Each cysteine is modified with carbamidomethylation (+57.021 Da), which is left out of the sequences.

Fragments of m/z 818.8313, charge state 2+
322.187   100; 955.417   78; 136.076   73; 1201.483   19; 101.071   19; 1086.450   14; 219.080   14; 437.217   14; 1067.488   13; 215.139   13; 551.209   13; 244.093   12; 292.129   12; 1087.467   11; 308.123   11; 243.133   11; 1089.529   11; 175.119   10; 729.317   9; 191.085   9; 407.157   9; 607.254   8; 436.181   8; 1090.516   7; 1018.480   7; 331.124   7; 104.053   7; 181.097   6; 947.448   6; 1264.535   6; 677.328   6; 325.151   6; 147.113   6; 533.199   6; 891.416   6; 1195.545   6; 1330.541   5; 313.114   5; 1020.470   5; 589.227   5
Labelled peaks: y1 +R (175.119), y2 +F (322.187), y3 +N(deam) (437.217), y5 +YE (729.317), y7 +PE (955.417), y8 +M (1086.450), y9 +D (1201.483), b3 +SGY (308.123), b4 +Q (436.181), b5 +D (551.209), b5-H2O (533.199), int QD (244.093), int YQ (292.129), int YQD (407.157), imm(Q) (101.071), imm(M) (104.053), imm(Y) (136.076)
Rank 1: SGYQDMPEYEN(deam)FR
How sure: 0.99
Runners-up: nothing close
PTMs: deamidation on N11
Elemental formula: C71H97N17O26S
Theoretical neutral mass: 1635.6511 Da
Precursor error: -1.9 ppm
Explained intensity: 70%
Protein: Protein transport protein Sec23A (SEC23A, Q15436)
Taxon: Homo sapiens
Precursor neutral mass: 1635.648 Da
Residues whose order the peaks leave open: S1-Y3, P7-E8, Y9-E10

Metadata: Material from Homo sapiens was analysed. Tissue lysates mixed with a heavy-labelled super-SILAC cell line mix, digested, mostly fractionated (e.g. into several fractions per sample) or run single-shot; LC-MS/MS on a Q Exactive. The sample: strain: MCF7; material: cell line. Digestion of the proteins employed trypsin. Fragmentation mode: HCD.